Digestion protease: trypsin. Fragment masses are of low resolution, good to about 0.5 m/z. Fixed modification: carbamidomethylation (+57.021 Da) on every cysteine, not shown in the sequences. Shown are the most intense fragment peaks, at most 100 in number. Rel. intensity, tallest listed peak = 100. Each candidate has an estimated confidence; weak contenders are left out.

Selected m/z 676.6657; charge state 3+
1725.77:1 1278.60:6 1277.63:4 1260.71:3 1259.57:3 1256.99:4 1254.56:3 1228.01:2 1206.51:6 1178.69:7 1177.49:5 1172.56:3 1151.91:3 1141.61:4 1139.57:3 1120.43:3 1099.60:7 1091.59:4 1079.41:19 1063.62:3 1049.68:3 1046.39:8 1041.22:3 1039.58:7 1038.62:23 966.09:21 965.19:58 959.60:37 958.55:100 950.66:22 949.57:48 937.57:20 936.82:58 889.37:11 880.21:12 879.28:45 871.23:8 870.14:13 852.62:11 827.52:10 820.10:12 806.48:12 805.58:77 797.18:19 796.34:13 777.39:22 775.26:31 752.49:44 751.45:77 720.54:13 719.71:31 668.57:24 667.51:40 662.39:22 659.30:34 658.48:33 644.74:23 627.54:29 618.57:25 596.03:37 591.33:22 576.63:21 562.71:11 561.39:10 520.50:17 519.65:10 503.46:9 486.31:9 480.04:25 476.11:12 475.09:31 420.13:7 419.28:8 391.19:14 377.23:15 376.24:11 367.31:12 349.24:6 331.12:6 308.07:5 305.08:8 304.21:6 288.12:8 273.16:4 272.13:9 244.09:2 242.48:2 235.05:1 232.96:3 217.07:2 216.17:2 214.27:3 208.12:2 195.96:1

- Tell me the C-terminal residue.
  Lysine, written K.

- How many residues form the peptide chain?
  Number of residues: 19.

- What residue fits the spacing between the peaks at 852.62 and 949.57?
  The spacing comes out at 96.95. That corresponds to proline (P), residue mass 97.05.

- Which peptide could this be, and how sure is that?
  VGDFGDAINW[Trp->Kynurenin]PTPGEIAHK
Conf.: probable

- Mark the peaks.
  244.09 (a3); 272.13 (b3); 376.24 (y7^2+); 419.28 (b4); 475.09 (y9^2+); 480.04 (y13^3+); 561.39 (y10-H2O^2+); 591.33 (b6); 618.57 (y11-H2O^2+); 627.54 (y11^2+); 662.39 (b7); 719.71 (y13^2+); 751.45 (y7); 752.49 (y7 isotope); 777.39 (y14^2+); 805.58 (y15^2+); 852.62 (y8); 870.14 (y16-H2O^2+); 879.28 (y16^2+); 889.37 (b9); 936.82 (y17^2+); 949.57 (y9); 950.66 (y9 isotope); 965.19 (y18^2+); 1079.41 (b10); 1139.57 (y10); 1259.57 (b12-H2O); 1277.63 (b12)

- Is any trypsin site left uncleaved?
  Missed cleavages: none.

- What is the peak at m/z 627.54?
  m/z 627.54 is due to y11^2+, that is, the last 11 residues (NWPTPGEIAHK), charge 2+.

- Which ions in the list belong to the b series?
  b3, b4, b6, b7, b9, b10 and b12.